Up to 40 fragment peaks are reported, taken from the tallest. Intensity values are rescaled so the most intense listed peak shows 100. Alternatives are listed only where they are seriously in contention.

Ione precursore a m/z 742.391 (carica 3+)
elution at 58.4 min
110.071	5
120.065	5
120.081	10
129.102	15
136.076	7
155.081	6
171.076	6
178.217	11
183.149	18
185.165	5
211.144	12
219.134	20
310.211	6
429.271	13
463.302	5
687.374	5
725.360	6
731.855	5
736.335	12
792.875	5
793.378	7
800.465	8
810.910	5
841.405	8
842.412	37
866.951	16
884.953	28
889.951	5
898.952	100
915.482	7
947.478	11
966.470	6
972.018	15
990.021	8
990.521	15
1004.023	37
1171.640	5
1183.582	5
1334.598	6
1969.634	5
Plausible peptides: {"VILHSGSDM(ox)VQAERSGIPIVT": "90%"}
Modifications: oxidation on M9
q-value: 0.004
Source protein: Complement C3 (C3, P01024)
Residues: 330-350
Peak identities:
110.071	5 "H immonium"
120.065	5 "y1"
120.081	10 "?"
129.102	15 "?"
136.076	7 "?"
155.081	6 "?"
171.076	6 "?"
178.217	11 "?"
183.149	18 "internal-IP-CO"
185.165	5 "a2"
211.144	12 "internal-IP"
219.134	20 "y2"
310.211	6 "internal-PIV"
429.271	13 "y4"
463.302	5 "b4"
687.374	5 "?"
725.360	6 "?"
731.855	5 "?"
736.335	12 "?"
792.875	5 "?"
793.378	7 "?"
800.465	8 "?"
810.910	5 "?"
841.405	8 "?"
842.412	37 "b16(2+)"
866.951	16 "?"
884.953	28 "?"
889.951	5 "b17-H2O(2+)"
898.952	100 "b17(2+)"
915.482	7 "?"
947.478	11 "b18(2+)"
966.470	6 "?"
972.018	15 "?"
990.021	8 "?"
990.521	15 "?"
1004.023	37 "b19(2+)"
1171.640	5 "?"
1183.582	5 "b11"
1334.598	6 "?"
1969.634	5 "?"

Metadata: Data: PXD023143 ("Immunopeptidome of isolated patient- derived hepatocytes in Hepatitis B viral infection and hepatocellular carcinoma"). The sample material stems from Homo sapiens. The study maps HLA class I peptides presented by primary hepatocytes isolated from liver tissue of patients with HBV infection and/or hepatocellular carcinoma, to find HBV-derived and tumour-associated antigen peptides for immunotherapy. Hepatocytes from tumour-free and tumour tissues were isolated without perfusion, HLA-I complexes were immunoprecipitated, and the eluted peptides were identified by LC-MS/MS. Recorded for this sample: extract: HLA-I bound peptides (immunoprecipitation). Keep in mind that nobody digested this sample with a protease before measuring it. Spectra were acquired by HCD fragmentation; the instrument was Orbitrap Fusion Lumos.